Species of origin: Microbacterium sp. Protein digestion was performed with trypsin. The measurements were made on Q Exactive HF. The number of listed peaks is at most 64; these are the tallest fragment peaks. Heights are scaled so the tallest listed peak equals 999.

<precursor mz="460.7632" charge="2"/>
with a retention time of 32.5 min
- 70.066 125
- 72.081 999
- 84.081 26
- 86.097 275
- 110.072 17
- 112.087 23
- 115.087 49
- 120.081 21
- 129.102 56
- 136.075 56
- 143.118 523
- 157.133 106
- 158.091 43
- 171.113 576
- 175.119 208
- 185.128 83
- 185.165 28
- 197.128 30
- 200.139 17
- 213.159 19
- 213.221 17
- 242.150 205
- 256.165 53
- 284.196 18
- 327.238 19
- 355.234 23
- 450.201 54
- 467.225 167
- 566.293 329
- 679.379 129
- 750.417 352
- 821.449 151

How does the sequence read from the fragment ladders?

Given a precursor m/z of 460.7632 and a charge of 2+, the neutral mass equals 919.512 Da.

The y series is read from the C-terminus and starts from water plus a proton (19.018):
y1 175.119: +156.101 = R
y3 467.225: +292.106 = a gap (could be E + Y, in either order)
y4 566.293: +99.068 = V
y5 679.379: +113.086 = L/I
y6 750.417: +71.038 = A
y7 821.449: +71.032 = A
How far from the last y ion to MH+? 99.07 = V

b series, read from the N-terminus, beginning at a proton (1.007):
b2 171.113: +170.106 = a gap (could be A + V, or G + L/I, in either order)
b3 242.150: +71.037 = A
b4 355.234: +113.084 = L/I

What the steps support is VAALV{292.106}R; they leave the rest open. Read L as L or I.

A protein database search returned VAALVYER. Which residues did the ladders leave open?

YE weighs 292.106, for the gap of 292.106.
Its calculated mass is 919.513 Da, and the precursor gives 919.512.

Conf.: very high, 99%
Fragment annotation:
y1 175.119
y3 467.225
y4 566.293
y5 679.379
y6 750.417
y7 821.449
b2 171.113
b3 242.150
b4 355.234
y1-17 158.091
y3-17 450.201
a2 143.118
a4 327.238
internal AL-28 157.133
internal AL 185.128
internal LV-28 185.165
internal LV 213.159
internal AAL 256.165
internal ALV 284.196
imm. V 72.081
imm. L/I 86.097
imm. R-17 112.087
imm. Y 136.075